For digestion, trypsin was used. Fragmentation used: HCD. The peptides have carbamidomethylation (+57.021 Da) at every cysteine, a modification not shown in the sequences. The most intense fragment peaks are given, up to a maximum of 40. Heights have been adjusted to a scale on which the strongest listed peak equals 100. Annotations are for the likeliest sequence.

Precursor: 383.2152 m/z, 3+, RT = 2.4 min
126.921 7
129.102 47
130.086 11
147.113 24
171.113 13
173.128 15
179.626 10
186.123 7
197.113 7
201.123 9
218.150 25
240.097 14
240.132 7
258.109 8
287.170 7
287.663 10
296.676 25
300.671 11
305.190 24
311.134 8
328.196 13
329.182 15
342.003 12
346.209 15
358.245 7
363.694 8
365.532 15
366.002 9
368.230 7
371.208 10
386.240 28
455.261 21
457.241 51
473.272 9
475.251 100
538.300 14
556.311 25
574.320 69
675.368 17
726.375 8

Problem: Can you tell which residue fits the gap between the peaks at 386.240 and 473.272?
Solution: Observed difference: 87.032. Matching residue: serine (S). Residue mass: 87.032.

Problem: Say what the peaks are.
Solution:
147.113 y(1)
218.150 y(2)
346.209 y(3)
475.251 y(4)
675.368 y(6)
186.123 b(2)
287.170 b(3)
386.240 b(4)
473.272 b(5)
574.320 b(6)
287.663 b(6)++
129.102 y(1)-H2O
130.086 y(1)-NH3
201.123 y(2)-NH3
329.182 y(3)-NH3
457.241 y(4)-H2O
368.230 b(4)-H2O
455.261 b(5)-H2O
556.311 b(6)-H2O
328.196 b(7)-H2O++
358.245 a(4)
240.097 internal EQ-H2O
258.109 internal EQ

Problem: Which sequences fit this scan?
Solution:
#1 KGTVSTVEQAK (prob. 99%)

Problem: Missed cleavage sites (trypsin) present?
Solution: 1 skipped, after K1.

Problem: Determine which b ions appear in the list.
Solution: b2, b3, b4, b5 and b6.

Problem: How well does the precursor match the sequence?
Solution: With a calculated m/z of 383.2154, the error comes to -0.6 ppm.

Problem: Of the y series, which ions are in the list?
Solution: y1, y2, y3, y4 and y6.